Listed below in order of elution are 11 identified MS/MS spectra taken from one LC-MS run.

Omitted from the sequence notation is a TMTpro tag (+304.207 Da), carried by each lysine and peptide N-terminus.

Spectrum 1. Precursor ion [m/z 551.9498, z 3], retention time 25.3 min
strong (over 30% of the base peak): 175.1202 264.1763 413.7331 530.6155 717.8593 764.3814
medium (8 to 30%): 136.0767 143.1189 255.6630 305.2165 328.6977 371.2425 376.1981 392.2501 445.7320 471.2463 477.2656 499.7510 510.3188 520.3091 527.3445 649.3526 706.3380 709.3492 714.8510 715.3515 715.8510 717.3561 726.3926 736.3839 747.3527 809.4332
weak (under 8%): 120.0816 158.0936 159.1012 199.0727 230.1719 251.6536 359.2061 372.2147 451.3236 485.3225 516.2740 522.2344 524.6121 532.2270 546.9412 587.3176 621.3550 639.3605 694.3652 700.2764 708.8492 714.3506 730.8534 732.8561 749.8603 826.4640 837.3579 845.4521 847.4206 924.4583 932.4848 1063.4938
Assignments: 175.1202 [y1 +R]; 527.3445 [y4 +PVR]; 264.1763 [y4++]; 328.6977 [y5++ +E]; 372.2147 [y6++ +S]; 445.7320 [y7++ +M[Oxidation]]; 392.2501 [b1 +S]; 520.3091 [b2 +Q]; 649.3526 [b3 +E]; 764.3814 [b4 +D]; 158.0936 [y1-NH3]; 510.3188 [y4-NH3]; 255.6630 [y4-NH3++]; 639.3605 [y5-NH3]; 726.3926 [y6-NH3]; 826.4640 [y7-CH4SO]; 413.7331 [y7-CH4SO++]; 747.3527 [b4-NH3]; 847.4206 [b5-CH4SO]; 1063.4938 [b7-CH4SO]; 621.3550 [a3]; 736.3839 [a4]; 530.6155 [parent-CH4SO+++]; 305.2165 [cleaved tag]
Best match: SQEDM[Oxidation]SEPVRR (99%)
Intensity explained: 56% | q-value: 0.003 | Taxon: Mus musculus | Precursor neutral mass: 1652.828 Da | Stretches of unproven order: P8-R10

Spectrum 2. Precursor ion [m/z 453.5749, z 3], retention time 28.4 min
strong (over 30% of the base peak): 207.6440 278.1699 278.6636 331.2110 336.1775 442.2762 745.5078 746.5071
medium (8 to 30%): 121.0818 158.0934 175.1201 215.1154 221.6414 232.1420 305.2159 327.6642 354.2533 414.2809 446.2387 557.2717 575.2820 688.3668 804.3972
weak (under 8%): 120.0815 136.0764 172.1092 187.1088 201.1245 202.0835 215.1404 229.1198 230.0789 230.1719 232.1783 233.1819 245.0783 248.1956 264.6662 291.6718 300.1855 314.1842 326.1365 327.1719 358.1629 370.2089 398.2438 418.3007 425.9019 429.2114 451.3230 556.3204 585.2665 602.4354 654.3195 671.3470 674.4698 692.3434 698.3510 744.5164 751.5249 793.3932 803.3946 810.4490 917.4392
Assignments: 175.1201 [y1 +R]; 232.1420 [y2 +G]; 331.2110 [y3 +V]; 446.2387 [y4 +D]; 575.2820 [y5 +E]; 688.3668 [y6 +L]; 803.3946 [y7 +D]; 917.4392 [y8 +N]; 442.2762 [b1 +H]; 221.6414 [b1++]; 556.3204 [b2 +N]; 278.6636 [b2++]; 671.3470 [b3 +D]; 336.1775 [b3++]; 158.0934 [y1-NH3]; 215.1154 [y2-NH3]; 314.1842 [y3-NH3]; 429.2114 [y4-NH3]; 557.2717 [y5-H2O]; 654.3195 [b3-NH3]; 327.1719 [b3-H2O++]; 327.6642 [b3-NH3++]; 414.2809 [a1]; 201.1245 [int DL-CO]; 202.0835 [int ND-CO]; 229.1198 [int DL]; 230.0789 [int ND]; 245.0783 [int ED]; 358.1629 [int DLE]; 305.2159 [cleaved tag]
Best match: HNDLEDVGR (99%)
Intensity explained: 55% | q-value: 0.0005 | Taxon: Mus musculus | Precursor neutral mass: 1357.703 Da | Stretches of unproven order: none

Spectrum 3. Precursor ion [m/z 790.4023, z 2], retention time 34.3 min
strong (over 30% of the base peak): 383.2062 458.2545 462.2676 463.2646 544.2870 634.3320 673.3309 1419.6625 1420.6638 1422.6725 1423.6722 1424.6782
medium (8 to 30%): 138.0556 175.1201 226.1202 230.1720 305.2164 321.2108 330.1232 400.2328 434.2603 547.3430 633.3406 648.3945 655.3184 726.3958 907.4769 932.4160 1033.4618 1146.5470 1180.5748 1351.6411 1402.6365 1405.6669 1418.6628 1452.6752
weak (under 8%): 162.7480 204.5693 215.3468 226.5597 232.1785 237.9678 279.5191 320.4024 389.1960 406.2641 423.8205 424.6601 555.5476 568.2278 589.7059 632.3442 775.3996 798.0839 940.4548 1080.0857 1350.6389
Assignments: 175.1201 [y1 +R]; 400.2328 [y3 +PQ]; 544.2870 [y5 +GS]; 673.3309 [y6 +E]; 932.4160 [y9 +SGD]; 1033.4618 [y10 +T]; 1146.5470 [y11 +L]; 434.2603 [b1 +E]; 547.3430 [b2 +L]; 648.3945 [b3 +T]; 907.4769 [b6 +SGD]; 1180.5748 [b9 +EGS]; 383.2062 [y3-NH3]; 655.3184 [y6-H2O]; 406.2641 [a1]; 305.2164 [cleaved tag]
Best match: ELTSGDEGSPQR (99%)
Intensity explained: 30% | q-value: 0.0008 | Taxon: Mus musculus | Precursor neutral mass: 1578.790 Da | Stretches of unproven order: S4-D6, G8-S9, P10-Q11

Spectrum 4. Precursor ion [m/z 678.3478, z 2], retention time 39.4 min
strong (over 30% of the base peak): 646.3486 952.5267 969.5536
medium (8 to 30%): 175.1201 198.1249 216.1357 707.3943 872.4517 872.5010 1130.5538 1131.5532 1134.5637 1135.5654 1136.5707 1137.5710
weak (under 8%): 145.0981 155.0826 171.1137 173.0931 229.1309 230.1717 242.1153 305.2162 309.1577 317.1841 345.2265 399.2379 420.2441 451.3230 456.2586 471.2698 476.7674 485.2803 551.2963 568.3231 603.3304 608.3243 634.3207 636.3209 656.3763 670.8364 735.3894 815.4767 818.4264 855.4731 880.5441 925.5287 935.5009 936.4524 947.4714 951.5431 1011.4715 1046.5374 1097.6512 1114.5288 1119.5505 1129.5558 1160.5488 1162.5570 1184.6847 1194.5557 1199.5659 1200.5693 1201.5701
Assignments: 175.1201 [y1 +R]; 345.2265 [y3 +VA]; 936.4524 [y8]; 420.2441 [b1 +D]; 636.3209 [b3 +SE]; 735.3894 [b4 +V]; 1011.4715 [b6 +M[Oxidation]E]; 229.1309 [y2-NH3]; 456.2586 [y4-H2O]; 656.3763 [y6-CH4SO]; 872.4517 [y8-CH4SO]; 818.4264 [b5-CH4SO]; 947.4714 [b6-CH4SO]; 1046.5374 [b7-CH4SO]; 608.3243 [a3]; 707.3943 [a4]; 646.3486 [parent-CH4SO++]; 305.2162 [cleaved tag]
Best match: DSEVM[Oxidation]EVAR (90%)
Intensity explained: 26% | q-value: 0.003 | Taxon: Mus musculus | Precursor neutral mass: 1354.681 Da | Stretches of unproven order: S2-E3, M5-E6, V7-A8

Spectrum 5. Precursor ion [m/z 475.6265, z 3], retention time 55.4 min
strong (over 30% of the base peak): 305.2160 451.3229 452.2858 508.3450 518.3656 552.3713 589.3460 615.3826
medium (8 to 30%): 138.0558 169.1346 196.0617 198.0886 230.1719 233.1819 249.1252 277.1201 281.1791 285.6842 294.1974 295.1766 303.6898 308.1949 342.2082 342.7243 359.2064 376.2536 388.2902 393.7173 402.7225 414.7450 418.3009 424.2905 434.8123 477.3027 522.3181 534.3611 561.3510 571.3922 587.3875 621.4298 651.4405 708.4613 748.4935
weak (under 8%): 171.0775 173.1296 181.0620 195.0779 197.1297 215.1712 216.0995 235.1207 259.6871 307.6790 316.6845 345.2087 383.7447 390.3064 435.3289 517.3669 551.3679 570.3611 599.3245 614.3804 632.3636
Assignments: 451.3229 [y1 +K]; 508.3450 [y2 +G]; 621.4298 [y3 +I]; 708.4613 [y4 +S]; 452.2858 [b1 +F]; 589.3460 [b2 +H]; 295.1766 [b2++]; 359.2064 [b3++ +Q]; 402.7225 [b4++ +S]; 393.7173 [b4-H2O++]; 424.2905 [a1]; 561.3510 [a2]; 305.2160 [cleaved tag]
Best match: FHQSIGK (99%)
Intensity explained: 33% | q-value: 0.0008 | Taxon: Mus musculus | Precursor neutral mass: 1423.858 Da | Stretches of unproven order: none

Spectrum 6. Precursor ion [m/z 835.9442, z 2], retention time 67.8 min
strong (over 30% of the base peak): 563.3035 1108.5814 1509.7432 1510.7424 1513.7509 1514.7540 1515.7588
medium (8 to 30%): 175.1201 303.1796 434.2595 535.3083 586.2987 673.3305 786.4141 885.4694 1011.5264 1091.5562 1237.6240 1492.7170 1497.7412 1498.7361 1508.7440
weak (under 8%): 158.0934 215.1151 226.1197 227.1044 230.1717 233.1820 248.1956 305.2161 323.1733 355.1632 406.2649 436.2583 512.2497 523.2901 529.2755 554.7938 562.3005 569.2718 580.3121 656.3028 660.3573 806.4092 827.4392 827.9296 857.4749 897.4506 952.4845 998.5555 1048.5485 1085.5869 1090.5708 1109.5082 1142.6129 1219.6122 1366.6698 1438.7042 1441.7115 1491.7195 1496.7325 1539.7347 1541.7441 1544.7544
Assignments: 175.1201 [y1 +R]; 303.1796 [y3 +AG]; 529.2755 [y5 +PE]; 586.2987 [y6 +G]; 673.3305 [y7 +S]; 786.4141 [y8 +L]; 1011.5264 [y10 +PQ]; 1108.5814 [y11 +P]; 554.7938 [y11++]; 1237.6240 [y12 +E]; 434.2595 [b1 +E]; 563.3035 [b2 +E]; 660.3573 [b3 +P]; 885.4694 [b5 +PQ]; 998.5555 [b6 +L]; 1085.5869 [b7 +S]; 1142.6129 [b8 +G]; 158.0934 [y1-NH3]; 215.1151 [y2-NH3]; 512.2497 [y5-NH3]; 569.2718 [y6-NH3]; 656.3028 [y7-NH3]; 897.4506 [y9-NH3]; 1090.5708 [y11-H2O]; 1091.5562 [y11-NH3]; 1219.6122 [y12-H2O]; 406.2649 [a1]; 535.3083 [a2]; 857.4749 [a5]; 226.1197 [int PQ]; 227.1044 [int EP]; 323.1733 [int PPQ]; 355.1632 [int GPEA]; 436.2583 [int PPQL]; 523.2901 [int PPQLS]; 580.3121 [int PPQLSG]; 305.2161 [cleaved tag]
Best match: EEPPQLSGPEAGR (99%)
Intensity explained: 52% | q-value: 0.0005 | Taxon: Mus musculus | Precursor neutral mass: 1669.874 Da | Stretches of unproven order: P4-Q5, P9-E10, A11-G12

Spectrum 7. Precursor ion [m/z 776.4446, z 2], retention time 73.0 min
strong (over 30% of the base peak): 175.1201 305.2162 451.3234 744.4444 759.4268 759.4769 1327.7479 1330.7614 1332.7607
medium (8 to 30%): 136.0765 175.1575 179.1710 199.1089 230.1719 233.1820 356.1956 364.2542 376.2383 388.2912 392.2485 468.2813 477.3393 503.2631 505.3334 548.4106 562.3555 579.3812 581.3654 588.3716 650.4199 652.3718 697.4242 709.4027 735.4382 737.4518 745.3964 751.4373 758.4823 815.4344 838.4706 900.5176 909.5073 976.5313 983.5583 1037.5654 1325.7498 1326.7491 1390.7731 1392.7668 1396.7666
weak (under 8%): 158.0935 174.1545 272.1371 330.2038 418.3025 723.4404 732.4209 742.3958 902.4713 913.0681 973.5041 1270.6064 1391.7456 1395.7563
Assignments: 451.3234 [y1 +K]; 579.3812 [y2 +Q]; 650.4199 [y3 +A]; 737.4518 [y4 +S]; 900.5176 [y5 +Y]; 392.2485 [b1 +S]; 505.3334 [b2 +L]; 652.3718 [b3 +M[Oxidation]]; 815.4344 [b4 +Y]; 902.4713 [b5 +S]; 973.5041 [b6 +A]; 562.3555 [y2-NH3]; 983.5583 [y6-CH4SO]; 588.3716 [b3-CH4SO]; 751.4373 [b4-CH4SO]; 838.4706 [b5-CH4SO]; 909.5073 [b6-CH4SO]; 1037.5654 [b7-CH4SO]; 364.2542 [a1]; 477.3393 [a2]; 744.4444 [parent-CH4SO++]; 136.0765 [immonium Y]; 305.2162 [cleaved tag]
Best match: SLM[Oxidation]YSAQK (99%)
Intensity explained: 41% | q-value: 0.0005 | Taxon: Mus musculus | Precursor neutral mass: 1550.875 Da | Stretches of unproven order: none

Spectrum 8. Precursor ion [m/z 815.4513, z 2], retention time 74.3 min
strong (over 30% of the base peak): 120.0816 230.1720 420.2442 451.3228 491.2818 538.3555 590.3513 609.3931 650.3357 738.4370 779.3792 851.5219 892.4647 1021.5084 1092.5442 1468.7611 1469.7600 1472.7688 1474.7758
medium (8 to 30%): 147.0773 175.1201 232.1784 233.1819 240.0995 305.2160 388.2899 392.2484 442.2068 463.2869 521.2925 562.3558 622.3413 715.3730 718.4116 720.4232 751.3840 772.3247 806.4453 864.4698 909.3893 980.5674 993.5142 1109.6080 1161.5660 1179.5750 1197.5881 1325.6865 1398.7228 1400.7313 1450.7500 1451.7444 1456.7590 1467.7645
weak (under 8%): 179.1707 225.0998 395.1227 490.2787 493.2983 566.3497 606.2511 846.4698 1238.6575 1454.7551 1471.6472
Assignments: 451.3228 [y1 +K]; 538.3555 [y2 +S]; 609.3931 [y3 +A]; 738.4370 [y4 +E]; 851.5219 [y5 +L]; 980.5674 [y6 +E]; 1109.6080 [y7 +E]; 1238.6575 [y8 +E]; 392.2484 [b1 +S]; 521.2925 [b2 +E]; 650.3357 [b3 +E]; 779.3792 [b4 +E]; 892.4647 [b5 +L]; 1021.5084 [b6 +E]; 1092.5442 [b7 +A]; 1179.5750 [b8 +S]; 720.4232 [y4-H2O]; 1161.5660 [b8-H2O]; 493.2983 [a2]; 622.3413 [a3]; 751.3840 [a4]; 864.4698 [a5]; 993.5142 [a6]; 806.4453 [parent-H2O++]; 305.2160 [cleaved tag]
Best match: SEEELEASK (99%)
Intensity explained: 44% | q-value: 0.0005 | Taxon: Mus musculus | Precursor neutral mass: 1628.888 Da | Stretches of unproven order: none

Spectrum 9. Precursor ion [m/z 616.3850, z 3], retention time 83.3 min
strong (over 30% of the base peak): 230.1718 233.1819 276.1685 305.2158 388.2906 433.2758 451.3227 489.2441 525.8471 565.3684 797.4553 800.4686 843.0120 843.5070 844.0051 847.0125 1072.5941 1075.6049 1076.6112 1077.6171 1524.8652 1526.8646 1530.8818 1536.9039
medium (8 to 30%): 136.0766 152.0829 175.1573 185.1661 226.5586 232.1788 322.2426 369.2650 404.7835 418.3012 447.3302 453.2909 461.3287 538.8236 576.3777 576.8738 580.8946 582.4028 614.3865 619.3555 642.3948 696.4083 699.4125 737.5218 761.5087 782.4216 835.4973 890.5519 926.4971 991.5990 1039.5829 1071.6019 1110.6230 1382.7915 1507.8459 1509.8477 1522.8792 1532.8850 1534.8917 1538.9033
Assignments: 451.3227 [y1 +K]; 565.3684 [y2 +N]; 696.4083 [y3 +M]; 797.4553 [y4 +T]; 926.4971 [y5 +E]; 1039.5829 [y6 +L]; 1110.6230 [y7 +A]; 737.5218 [b1 +K]; 369.2650 [b1++]; 404.7835 [b2++ +A]; 461.3287 [b3++ +L]; 525.8471 [b4++ +E]; 576.3777 [b5++ +T]; 305.2158 [cleaved tag]; 576.8738 [b5++ isotope]
Best match: KALETMNK (99%)
Intensity explained: 24% | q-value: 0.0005 | Taxon: Mus musculus | Precursor neutral mass: 1846.133 Da | Stretches of unproven order: none

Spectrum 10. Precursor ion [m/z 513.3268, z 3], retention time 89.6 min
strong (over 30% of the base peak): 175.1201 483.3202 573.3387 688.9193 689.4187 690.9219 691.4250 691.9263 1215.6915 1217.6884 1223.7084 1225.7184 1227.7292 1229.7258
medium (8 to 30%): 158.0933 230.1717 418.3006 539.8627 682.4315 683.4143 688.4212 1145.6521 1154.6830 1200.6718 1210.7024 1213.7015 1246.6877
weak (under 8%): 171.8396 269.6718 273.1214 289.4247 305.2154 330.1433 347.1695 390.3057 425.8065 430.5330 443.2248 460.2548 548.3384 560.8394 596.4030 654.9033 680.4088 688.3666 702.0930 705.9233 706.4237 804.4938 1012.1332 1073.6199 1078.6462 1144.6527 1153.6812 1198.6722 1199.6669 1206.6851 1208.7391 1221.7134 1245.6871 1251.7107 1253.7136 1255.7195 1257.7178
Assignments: 175.1201 [y1 +R]; 347.1695 [y3 +GD]; 460.2548 [y4 +L]; 573.3387 [y5 +I]; 688.3666 [y6 +D]; 560.8394 [y7++ +K]; 418.3006 [b1 +I]; 425.8065 [b2++ +K]; 483.3202 [b3++ +D]; 539.8627 [b4++ +I]; 596.4030 [b5++ +L]; 682.4315 [b7++ +GD]; 158.0933 [y1-NH3]; 273.1214 [y2-NH3]; 330.1433 [y3-NH3]; 443.2248 [y4-NH3]; 390.3057 [a1]; 305.2154 [cleaved tag]
Best match: IKDILGDR (99%)
Intensity explained: 31% | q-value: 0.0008 | Taxon: Mus musculus | Precursor neutral mass: 1536.959 Da | Stretches of unproven order: G6-D7

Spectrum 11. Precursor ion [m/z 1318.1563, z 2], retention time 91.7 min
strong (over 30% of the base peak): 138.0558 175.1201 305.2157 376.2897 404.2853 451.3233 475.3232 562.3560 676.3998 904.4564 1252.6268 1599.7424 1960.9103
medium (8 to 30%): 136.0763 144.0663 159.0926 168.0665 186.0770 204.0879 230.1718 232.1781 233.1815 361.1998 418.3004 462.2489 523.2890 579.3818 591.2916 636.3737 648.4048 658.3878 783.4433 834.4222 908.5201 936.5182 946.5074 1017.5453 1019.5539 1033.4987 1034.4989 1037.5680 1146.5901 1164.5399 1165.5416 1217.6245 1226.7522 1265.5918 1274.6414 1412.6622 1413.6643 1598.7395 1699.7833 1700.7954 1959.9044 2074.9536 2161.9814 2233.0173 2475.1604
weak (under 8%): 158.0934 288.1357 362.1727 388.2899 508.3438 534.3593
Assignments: 175.1201 [y1 +R]; 361.1998 [y2 +W]; 462.2489 [y3 +T]; 591.2916 [y4 +E]; 904.4564 [y7 +ALE]; 1033.4987 [y8 +E]; 1164.5399 [y9 +M]; 1265.5918 [y10 +T]; 1412.6622 [y11 +F]; 1598.7395 [y12 +W]; 1699.7833 [y13 +T]; 1959.9044 [y15 +PY]; 404.2853 [b1 +V]; 475.3232 [b2 +A]; 562.3560 [b3 +S]; 676.3998 [b4 +N]; 936.5182 [b6 +PY]; 1037.5680 [b7 +T]; 158.0934 [y1-NH3]; 658.3878 [b4-H2O]; 1019.5539 [b7-H2O]; 376.2897 [a1]; 534.3593 [a3]; 648.4048 [a4]; 908.5201 [a6]; 288.1357 [int TW]; 362.1727 [int PYT]; 136.0763 [immonium Y]; 159.0926 [immonium W]; 305.2157 [cleaved tag]; 1034.4989 [y8 isotope]; 1165.5416 [y9 isotope]; 1413.6643 [y11 isotope]; 1599.7424 [y12 isotope]
Best match: VASNPYTWFTMEALEETWR (99%)
Intensity explained: 62% | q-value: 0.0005 | Taxon: Mus musculus | Precursor neutral mass: 2634.298 Da | Stretches of unproven order: P5-Y6, A13-E15

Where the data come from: Organism: Mus musculus. Conditions of this sample: run type: fraction series; material: hippocampus; fraction: 15. For digestion, trypsin was used. The spectra come from Orbitrap Exploris 480, and fragmentation was by HCD.